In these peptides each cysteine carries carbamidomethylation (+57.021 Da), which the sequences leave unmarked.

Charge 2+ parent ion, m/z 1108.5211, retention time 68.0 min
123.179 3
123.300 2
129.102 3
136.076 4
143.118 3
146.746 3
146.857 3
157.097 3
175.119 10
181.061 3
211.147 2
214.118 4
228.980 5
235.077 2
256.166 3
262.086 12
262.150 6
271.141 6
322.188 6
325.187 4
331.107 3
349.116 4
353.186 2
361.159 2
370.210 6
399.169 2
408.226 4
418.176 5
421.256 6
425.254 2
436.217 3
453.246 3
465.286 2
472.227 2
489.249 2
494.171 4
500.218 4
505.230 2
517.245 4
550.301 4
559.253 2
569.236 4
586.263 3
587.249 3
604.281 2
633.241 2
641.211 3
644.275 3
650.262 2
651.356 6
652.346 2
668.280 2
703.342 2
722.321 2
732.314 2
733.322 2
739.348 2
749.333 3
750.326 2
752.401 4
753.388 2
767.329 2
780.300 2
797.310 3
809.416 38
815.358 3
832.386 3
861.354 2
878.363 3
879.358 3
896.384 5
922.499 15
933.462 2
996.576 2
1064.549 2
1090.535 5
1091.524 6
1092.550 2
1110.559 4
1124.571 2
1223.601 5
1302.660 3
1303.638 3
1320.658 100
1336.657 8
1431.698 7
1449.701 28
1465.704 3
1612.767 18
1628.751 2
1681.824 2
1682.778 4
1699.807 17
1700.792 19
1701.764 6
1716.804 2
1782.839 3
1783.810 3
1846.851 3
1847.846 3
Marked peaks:
m/z 1320.658: y11
m/z 809.416: y7
m/z 1449.701: y12
m/z 1612.767: y13
m/z 1699.807: y14
m/z 922.499: y8
m/z 262.086: internal NM(+15.99)
m/z 175.119: y1
m/z 1431.698: y12-H2O
m/z 651.356: y5
m/z 322.188: y2
m/z 271.141: internal GVN
m/z 421.256: y3
m/z 370.210: b4
m/z 418.176: internal GVNM(+15.99)
m/z 896.384: b8
m/z 1223.601: y10
m/z 752.401: y6
m/z 349.116: internal NM(+15.99)S
m/z 500.218: b5-NH3
m/z 517.245: b5
m/z 1682.778: y14-NH3
m/z 136.076: immonium Y
m/z 550.301: y4
m/z 214.118: internal VN
m/z 453.246: b5-CH4SO
m/z 1847.846: y15 isotope
m/z 157.097: b2
m/z 256.166: b3
m/z 331.107: internal NM(+15.99)S-H2O
m/z 879.358: b8-NH3
m/z 878.363: b8-H2O
m/z 129.102: a2
m/z 1303.638: y11-NH3
m/z 1302.660: y11-H2O
m/z 586.263: b6-H2O
m/z 749.333: b7-H2O
m/z 587.249: b6-NH3
m/z 832.386: b8-CH4SO
m/z 1782.839: y15-CH4SO
m/z 1846.851: y15
m/z 767.329: b7
m/z 750.326: b7-NH3
m/z 489.249: a5
m/z 604.281: b6
m/z 399.169: internal PDW
m/z 235.077: internal M(+15.99)S
m/z 353.186: b4-NH3
m/z 739.348: a7
m/z 703.342: b7-CH4SO
Suggested sequence: VGVNM(+15.99)SYEPDWIGTTEVFR
Conf.: 0.99
Competing matches: n/a
Chemical formula: C99H146N24O32S | Monoisotopic mass: 2215.0256 Da | Matched intensity: 71% | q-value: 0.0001 | Measured neutral mass: 2215.028 Da

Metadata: Sample details: organism: Metallosphaera javensis; material: whole cells; treatment: none (host monoculture). Peptides were generated by digestion with trypsin. Spectra from Orbitrap Exploris 480, fragmentation method HCD.